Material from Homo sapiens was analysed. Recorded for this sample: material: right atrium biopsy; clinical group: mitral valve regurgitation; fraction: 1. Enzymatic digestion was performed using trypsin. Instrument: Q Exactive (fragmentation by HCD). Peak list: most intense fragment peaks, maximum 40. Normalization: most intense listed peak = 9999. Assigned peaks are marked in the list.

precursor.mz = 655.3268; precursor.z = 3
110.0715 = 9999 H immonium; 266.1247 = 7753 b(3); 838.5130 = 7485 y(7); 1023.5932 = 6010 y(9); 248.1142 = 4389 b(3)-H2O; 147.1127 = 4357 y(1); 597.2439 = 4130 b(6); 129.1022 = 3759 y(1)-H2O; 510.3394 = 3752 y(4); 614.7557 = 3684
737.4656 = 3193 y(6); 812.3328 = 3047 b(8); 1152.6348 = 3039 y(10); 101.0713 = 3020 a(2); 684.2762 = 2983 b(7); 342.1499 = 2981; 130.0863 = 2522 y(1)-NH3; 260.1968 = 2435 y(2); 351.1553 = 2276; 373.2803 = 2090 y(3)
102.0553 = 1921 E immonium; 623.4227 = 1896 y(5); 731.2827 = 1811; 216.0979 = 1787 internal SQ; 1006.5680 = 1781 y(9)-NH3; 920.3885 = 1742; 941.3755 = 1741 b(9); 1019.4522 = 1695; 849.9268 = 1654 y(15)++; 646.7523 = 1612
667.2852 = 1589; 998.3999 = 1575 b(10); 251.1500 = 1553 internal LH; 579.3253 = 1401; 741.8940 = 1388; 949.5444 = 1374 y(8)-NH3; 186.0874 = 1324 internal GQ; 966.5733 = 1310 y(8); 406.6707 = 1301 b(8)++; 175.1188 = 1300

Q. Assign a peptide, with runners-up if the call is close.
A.
#1 GAHPSM[+15.9949]SQEGQTNLHLLK (0.99)

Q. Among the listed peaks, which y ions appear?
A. y1, y2, y3, y4, y5, y6, y7, y8, y9, y10 and y15.